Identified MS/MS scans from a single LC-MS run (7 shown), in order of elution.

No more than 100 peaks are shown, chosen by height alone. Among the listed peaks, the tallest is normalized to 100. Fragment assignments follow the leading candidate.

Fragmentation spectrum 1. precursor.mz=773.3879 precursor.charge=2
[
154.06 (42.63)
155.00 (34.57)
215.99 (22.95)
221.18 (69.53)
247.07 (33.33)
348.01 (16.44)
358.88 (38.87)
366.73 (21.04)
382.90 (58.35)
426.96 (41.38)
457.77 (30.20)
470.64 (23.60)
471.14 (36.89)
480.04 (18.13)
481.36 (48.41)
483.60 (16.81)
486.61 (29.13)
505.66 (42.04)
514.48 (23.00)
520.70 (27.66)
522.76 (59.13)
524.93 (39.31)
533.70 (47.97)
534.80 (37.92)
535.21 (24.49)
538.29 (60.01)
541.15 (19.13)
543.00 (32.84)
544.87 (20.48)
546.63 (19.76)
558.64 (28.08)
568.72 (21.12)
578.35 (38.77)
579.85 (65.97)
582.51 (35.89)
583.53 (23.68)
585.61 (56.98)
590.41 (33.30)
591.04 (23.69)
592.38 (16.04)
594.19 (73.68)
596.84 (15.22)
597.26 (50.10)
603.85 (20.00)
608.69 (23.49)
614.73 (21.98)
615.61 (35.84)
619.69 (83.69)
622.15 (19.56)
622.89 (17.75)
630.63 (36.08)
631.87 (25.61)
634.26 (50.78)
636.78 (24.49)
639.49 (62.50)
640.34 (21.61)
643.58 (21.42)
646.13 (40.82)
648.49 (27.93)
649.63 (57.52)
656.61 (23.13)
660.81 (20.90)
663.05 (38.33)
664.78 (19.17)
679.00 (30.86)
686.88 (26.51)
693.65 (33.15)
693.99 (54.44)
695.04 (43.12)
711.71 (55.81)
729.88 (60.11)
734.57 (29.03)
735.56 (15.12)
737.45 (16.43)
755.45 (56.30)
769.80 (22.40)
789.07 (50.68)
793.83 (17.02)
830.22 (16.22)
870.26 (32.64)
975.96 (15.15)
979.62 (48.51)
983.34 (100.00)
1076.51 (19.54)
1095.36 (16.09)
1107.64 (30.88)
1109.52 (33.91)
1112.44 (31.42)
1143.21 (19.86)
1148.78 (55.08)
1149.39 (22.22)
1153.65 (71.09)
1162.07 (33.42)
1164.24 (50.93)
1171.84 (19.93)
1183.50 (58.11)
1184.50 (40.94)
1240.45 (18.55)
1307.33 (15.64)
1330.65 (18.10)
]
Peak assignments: 983.34 (y10), 729.88 (y14²⁺), 1183.50 (y12), 1184.50 (y12 isotope), 471.14 (y4), 870.26 (y9), 1112.44 (y11), 535.21 (a5), 215.99 (b2), 1330.65 (y13), 592.38 (y12²⁺)
Putative peptide: SKM(ox)AELGAEAAPAQR
Match confidence: probable
Mass error: -0.3 ppm
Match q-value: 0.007

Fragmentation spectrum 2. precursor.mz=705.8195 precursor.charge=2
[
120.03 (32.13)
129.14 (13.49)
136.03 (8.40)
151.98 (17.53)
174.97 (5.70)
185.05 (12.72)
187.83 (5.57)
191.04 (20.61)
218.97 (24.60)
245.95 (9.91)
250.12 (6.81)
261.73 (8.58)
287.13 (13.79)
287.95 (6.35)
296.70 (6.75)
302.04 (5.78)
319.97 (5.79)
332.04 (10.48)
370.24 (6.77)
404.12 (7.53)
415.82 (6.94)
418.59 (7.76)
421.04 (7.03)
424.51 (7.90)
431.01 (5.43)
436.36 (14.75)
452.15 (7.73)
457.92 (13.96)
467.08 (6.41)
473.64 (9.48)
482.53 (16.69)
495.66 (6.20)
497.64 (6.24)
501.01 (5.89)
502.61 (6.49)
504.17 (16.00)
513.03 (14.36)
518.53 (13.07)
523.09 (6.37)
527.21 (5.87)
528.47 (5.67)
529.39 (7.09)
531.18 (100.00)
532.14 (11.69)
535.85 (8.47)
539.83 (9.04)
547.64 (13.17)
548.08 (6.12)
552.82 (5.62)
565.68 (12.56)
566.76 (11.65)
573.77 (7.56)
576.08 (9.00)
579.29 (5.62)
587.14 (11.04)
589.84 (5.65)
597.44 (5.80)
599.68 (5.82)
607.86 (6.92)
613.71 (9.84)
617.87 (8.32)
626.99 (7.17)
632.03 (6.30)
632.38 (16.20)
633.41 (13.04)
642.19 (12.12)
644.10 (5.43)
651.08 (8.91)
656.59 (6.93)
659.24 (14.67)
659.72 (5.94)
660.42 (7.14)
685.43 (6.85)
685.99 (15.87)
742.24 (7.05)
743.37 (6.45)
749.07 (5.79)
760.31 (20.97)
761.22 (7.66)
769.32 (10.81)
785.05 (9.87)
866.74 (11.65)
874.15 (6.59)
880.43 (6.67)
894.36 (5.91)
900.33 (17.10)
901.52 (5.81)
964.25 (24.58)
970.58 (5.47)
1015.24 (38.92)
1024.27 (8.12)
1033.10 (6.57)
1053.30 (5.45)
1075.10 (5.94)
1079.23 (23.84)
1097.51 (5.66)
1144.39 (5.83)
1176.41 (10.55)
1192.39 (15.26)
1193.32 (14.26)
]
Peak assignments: 531.18 (y5), 218.97 (b2), 964.25 (y9), 1079.23 (y10), 760.31 (y7), 191.04 (a2), 482.53 (y9²⁺), 632.38 (y12²⁺), 504.17 (b5), 1192.39 (y11), 659.24 (y6), 1193.32 (y11 isotope), 642.19 (y6-NH3), 532.14 (y5 isotope), 332.04 (b3), 651.08 (b6), 761.22 (y7 isotope), 742.24 (y7-H2O), 880.43 (b8), 302.04 (y3-NH3), 174.97 (y1)
Putative peptide: FALDGM(ox)TQPDGSR
Match confidence: confident
Mass error: -0.1 ppm
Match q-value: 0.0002

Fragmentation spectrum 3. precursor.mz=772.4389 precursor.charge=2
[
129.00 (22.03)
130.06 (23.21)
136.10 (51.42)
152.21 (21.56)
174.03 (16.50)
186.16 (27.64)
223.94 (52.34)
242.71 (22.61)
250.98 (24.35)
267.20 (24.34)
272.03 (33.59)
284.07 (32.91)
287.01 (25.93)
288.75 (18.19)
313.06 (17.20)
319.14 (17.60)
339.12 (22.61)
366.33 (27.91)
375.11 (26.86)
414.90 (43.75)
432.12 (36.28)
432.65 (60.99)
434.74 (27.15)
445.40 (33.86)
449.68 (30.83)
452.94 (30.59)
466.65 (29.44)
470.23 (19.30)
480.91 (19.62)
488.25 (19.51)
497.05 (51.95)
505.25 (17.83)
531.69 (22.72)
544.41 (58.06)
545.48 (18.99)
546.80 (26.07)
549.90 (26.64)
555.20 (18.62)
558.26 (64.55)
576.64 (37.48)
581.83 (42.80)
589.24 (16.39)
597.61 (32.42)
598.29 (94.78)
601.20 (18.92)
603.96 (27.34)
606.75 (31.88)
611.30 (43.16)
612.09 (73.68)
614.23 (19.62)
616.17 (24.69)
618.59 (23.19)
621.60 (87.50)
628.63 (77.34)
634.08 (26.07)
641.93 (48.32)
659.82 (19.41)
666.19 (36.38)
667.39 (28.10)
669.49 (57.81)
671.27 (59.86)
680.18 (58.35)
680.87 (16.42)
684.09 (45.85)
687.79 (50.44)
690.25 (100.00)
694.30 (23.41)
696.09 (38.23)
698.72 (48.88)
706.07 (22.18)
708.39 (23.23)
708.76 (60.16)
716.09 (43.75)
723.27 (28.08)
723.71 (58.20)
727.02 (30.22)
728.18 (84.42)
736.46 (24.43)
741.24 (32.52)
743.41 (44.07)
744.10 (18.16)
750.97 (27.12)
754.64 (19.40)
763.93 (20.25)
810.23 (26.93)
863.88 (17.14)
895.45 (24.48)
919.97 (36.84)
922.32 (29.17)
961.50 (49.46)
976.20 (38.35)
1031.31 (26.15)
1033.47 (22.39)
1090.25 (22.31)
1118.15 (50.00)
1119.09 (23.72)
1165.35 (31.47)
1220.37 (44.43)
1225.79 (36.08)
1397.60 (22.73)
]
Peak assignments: 690.25 (y7), 1225.79 (b13), 284.07 (b3), 130.06 (y1-NH3), 1397.60 (b15), 614.23 (a7), 488.25 (y5-NH3), 505.25 (y5), 319.14 (y3)
Putative peptide: ALVTEGALVGKGEATK
Match confidence: probable
Mass error: +1.0 ppm
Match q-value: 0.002

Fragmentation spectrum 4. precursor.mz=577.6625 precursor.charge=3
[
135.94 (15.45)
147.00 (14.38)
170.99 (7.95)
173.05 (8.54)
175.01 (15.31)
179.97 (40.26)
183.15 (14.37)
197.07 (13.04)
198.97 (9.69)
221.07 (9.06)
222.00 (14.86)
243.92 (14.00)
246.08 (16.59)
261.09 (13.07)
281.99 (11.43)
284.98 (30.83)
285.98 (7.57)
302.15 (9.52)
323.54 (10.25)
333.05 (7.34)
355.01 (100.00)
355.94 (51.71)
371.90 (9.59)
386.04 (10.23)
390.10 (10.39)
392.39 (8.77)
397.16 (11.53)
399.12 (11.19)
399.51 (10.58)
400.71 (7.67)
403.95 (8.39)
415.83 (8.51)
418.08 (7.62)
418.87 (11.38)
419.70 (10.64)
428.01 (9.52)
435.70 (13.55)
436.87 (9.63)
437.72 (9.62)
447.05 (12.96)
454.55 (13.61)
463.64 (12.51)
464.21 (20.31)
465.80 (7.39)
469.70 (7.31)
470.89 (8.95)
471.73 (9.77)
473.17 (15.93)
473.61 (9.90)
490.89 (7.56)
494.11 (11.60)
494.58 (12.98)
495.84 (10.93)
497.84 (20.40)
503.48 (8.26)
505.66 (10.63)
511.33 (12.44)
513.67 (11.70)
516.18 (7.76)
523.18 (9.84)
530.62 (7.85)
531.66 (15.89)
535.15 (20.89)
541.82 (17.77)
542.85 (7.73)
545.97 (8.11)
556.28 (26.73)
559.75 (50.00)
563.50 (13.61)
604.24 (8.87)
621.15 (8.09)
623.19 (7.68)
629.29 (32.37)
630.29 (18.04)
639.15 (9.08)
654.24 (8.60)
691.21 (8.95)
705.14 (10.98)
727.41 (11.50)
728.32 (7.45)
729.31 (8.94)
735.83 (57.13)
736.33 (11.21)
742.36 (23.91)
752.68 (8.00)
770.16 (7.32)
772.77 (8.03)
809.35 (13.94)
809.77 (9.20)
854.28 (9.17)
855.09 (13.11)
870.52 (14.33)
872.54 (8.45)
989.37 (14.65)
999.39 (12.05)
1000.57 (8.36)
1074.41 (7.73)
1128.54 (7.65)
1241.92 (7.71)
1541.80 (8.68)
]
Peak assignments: 735.83 (y14²⁺), 179.97 (y3²⁺), 629.29 (y6), 742.36 (y7), 246.08 (y2), 989.37 (b9), 147.00 (y1), 870.52 (y9), 809.35 (y15²⁺), 435.70 (y9²⁺), 261.09 (b2), 999.39 (y10), 390.10 (b3), 371.90 (y7²⁺), 604.24 (b5), 1000.57 (y10 isotope), 490.89 (y14³⁺)
Putative peptide: LM(ox)ETLKEGAIVNGIVK
Match confidence: confident
Mass error: +0.5 ppm
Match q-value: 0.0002

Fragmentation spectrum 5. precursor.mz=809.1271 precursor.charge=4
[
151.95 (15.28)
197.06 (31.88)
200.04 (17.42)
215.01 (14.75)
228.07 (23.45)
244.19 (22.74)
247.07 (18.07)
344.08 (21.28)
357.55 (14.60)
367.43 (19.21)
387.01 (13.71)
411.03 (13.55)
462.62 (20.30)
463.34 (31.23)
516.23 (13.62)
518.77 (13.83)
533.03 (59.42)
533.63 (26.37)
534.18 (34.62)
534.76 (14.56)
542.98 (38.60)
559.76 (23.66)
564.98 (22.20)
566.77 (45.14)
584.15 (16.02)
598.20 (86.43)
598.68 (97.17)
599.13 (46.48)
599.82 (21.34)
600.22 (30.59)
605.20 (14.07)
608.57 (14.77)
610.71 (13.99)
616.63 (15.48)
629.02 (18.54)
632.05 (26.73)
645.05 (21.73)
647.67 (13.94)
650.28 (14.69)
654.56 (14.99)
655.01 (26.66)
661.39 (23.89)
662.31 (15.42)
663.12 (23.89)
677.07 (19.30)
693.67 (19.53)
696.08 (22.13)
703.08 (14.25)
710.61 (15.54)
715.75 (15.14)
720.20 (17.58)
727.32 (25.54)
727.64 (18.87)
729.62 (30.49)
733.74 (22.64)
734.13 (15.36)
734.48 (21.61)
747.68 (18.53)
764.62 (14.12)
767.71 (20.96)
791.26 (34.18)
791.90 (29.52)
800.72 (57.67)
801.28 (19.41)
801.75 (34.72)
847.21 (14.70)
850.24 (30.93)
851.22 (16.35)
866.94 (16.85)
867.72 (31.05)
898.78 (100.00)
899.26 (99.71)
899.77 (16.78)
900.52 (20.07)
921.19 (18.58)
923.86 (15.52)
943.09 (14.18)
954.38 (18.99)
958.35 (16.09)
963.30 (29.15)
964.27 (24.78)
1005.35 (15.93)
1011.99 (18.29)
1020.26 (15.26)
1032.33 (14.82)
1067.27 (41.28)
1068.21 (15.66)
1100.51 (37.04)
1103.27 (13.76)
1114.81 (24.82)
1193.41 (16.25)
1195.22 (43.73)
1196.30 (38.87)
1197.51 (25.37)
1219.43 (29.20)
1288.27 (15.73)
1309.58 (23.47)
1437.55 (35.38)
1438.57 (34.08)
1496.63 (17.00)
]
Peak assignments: 898.78 (y18²⁺), 598.20 (b9²⁺), 533.03 (y5), 800.72 (y16²⁺), 1195.22 (b9), 1067.27 (b8), 1196.30 (b9 isotope), 1437.55 (b11), 1438.57 (b11 isotope), 850.24 (y17²⁺), 1219.43 (y13), 963.30 (y19²⁺), 655.01 (b10²⁺), 727.32 (y15²⁺), 559.76 (y12²⁺), 767.71 (b12²⁺), 200.04 (y2-H2O), 1068.21 (b8 isotope), 1020.26 (y20²⁺), 387.01 (b3-H2O)
Putative peptide: M(ox)QEERDFDQIEPVFFSTSNAGGKAPAM(ox)AK
Match confidence: probable
Mass error: -0.4 ppm
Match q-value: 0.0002

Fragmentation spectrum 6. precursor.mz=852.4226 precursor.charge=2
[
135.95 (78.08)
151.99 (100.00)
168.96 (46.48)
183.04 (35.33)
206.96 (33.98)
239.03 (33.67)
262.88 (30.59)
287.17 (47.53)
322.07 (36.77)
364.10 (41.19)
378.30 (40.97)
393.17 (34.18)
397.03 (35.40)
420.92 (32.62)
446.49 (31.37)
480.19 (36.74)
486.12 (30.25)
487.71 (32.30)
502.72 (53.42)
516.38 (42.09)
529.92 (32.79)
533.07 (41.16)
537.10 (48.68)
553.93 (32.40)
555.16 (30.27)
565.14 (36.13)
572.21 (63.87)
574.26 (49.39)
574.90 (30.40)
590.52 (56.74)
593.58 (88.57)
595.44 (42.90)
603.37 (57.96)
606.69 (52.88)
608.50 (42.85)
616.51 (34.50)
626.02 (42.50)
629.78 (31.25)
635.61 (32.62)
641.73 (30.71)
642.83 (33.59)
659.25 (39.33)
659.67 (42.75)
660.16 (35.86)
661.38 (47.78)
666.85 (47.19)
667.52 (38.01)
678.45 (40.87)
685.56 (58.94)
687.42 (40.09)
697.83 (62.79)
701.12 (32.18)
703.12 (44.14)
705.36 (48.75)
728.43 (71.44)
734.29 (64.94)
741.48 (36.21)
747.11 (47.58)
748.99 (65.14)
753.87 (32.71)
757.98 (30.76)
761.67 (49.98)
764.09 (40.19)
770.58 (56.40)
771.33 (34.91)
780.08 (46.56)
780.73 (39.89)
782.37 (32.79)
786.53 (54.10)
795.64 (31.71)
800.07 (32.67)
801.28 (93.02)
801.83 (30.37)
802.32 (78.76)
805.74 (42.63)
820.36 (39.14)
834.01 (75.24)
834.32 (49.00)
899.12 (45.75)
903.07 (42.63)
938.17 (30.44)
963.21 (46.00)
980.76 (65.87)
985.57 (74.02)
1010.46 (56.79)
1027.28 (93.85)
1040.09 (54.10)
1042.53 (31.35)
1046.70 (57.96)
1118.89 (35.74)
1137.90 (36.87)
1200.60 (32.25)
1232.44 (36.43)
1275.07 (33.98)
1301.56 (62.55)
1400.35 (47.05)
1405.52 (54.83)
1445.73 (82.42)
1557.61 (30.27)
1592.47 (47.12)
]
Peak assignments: 801.28 (y7), 985.57 (y9), 574.26 (y5), 533.07 (b6)
Putative peptide: AAGADM(ox)ADAIVQSIAQR
Match confidence: probable
Mass error: -0.1 ppm
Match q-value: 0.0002

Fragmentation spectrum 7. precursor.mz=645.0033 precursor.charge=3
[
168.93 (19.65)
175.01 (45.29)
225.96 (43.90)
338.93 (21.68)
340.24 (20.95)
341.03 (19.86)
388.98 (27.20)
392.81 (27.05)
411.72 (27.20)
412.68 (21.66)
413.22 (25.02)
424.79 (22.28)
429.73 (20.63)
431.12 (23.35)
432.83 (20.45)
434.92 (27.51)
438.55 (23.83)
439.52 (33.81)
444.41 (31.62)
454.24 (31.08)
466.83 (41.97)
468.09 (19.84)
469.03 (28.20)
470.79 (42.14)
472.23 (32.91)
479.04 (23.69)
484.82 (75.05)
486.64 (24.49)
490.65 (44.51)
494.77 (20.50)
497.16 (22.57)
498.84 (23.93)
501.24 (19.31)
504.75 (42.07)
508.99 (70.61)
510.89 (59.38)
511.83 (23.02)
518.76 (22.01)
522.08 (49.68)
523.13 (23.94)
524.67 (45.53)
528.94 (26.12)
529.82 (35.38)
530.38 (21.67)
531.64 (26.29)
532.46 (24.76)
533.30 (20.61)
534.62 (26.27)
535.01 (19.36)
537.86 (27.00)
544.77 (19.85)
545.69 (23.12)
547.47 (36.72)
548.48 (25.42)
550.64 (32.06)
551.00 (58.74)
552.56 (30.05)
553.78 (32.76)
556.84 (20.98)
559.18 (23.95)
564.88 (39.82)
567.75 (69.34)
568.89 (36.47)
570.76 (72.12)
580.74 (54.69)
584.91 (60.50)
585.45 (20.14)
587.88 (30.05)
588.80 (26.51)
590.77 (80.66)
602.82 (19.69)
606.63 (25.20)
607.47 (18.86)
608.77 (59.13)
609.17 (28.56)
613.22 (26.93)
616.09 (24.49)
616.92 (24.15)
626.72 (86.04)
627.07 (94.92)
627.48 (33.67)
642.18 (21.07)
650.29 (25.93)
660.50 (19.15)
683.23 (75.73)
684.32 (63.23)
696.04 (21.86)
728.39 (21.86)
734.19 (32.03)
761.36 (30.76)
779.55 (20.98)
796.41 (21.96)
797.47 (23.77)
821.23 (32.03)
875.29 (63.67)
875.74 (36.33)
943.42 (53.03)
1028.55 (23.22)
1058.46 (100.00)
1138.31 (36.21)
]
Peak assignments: 1058.46 (b9), 683.23 (b6 or y11²⁺), 875.29 (y7), 943.42 (b8), 522.08 (y4), 175.01 (y1), 529.82 (b9²⁺), 472.23 (b8²⁺), 650.29 (y5), 796.41 (b7), 642.18 (b11²⁺)
Putative peptide: ALRVQDLFDPQQFAER
Match confidence: confident
Mass error: +1.4 ppm
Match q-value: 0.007

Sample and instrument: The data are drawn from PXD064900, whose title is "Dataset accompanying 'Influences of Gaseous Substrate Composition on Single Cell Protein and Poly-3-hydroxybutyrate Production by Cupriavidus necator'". organism=Cupriavidus necator H16. Cell lysis and trypsin digestion by pressure cycling; nanoLC 240 min on Ultimate 3000 with Orbitrap Fusion Lumos, data-dependent OT-IT acquisition; label-free quantification in Proteome Discoverer. The sample: strain: H16 (ATCC 17699); material: cell pellet; medium: defined minimal medium DSM 55 modified. The digest was prepared with trypsin. The instrument was Orbitrap Fusion Lumos. Fragment masses are of low resolution, good to about 0.5 m/z.